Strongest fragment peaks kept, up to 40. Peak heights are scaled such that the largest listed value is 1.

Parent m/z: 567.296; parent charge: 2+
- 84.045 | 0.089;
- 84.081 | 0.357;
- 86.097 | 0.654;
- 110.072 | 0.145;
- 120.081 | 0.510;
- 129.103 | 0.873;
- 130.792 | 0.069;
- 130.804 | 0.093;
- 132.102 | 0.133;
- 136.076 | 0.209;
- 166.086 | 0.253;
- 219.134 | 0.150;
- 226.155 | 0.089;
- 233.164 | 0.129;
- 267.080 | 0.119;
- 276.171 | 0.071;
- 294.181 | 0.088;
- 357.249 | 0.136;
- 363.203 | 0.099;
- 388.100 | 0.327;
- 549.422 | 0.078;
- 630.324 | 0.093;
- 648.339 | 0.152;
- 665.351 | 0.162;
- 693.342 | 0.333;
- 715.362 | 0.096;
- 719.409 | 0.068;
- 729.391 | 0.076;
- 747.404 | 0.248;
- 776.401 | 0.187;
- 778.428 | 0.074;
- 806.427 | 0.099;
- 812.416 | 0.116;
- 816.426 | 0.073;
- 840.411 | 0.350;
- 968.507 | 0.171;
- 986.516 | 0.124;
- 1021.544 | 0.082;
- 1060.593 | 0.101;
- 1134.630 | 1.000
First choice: NRHEGVFKF (confidence 0.90)
Modified residues: none; Molecular formula: C52H76N16O13; Explained intensity: 32%; Source protein: ETS-related transcription factor Elf-3 (ELF3, P78545); Protein positions: 297-305; Species: Homo sapiens
Peak annotations:
- 84.045 | 0.089 "immonium E-H2O";
- 84.081 | 0.357 "immonium K-NH3";
- 86.097 | 0.654 "none";
- 110.072 | 0.145 "immonium H";
- 120.081 | 0.510 "immonium F";
- 129.103 | 0.873 "none";
- 130.792 | 0.069 "none";
- 130.804 | 0.093 "none";
- 132.102 | 0.133 "none";
- 136.076 | 0.209 "none";
- 166.086 | 0.253 "y1";
- 219.134 | 0.150 "none";
- 226.155 | 0.089 "none";
- 233.164 | 0.129 "none";
- 267.080 | 0.119 "none";
- 276.171 | 0.071 "y2-H2O";
- 294.181 | 0.088 "y2";
- 357.249 | 0.136 "none";
- 363.203 | 0.099 "none";
- 388.100 | 0.327 "none";
- 549.422 | 0.078 "none";
- 630.324 | 0.093 "none";
- 648.339 | 0.152 "none";
- 665.351 | 0.162 "a6";
- 693.342 | 0.333 "b6";
- 715.362 | 0.096 "none";
- 719.409 | 0.068 "none";
- 729.391 | 0.076 "none";
- 747.404 | 0.248 "none";
- 776.401 | 0.187 "none";
- 778.428 | 0.074 "none";
- 806.427 | 0.099 "none";
- 812.416 | 0.116 "a7";
- 816.426 | 0.073 "none";
- 840.411 | 0.350 "b7";
- 968.507 | 0.171 "b8";
- 986.516 | 0.124 "none";
- 1021.544 | 0.082 "none";
- 1060.593 | 0.101 "none";
- 1134.630 | 1.000 "none"

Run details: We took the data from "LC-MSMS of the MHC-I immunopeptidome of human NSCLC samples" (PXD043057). The analysed material came from Homo sapiens. Recorded for this sample: material: lung tumor tissue; clinical group: non-small cell lung carcinoma; extract: MHC class I immunoprecipitation (W6/32), eluted peptides. No protease digestion was performed before the peptides were measured. The instrument in this experiment was orbitrap.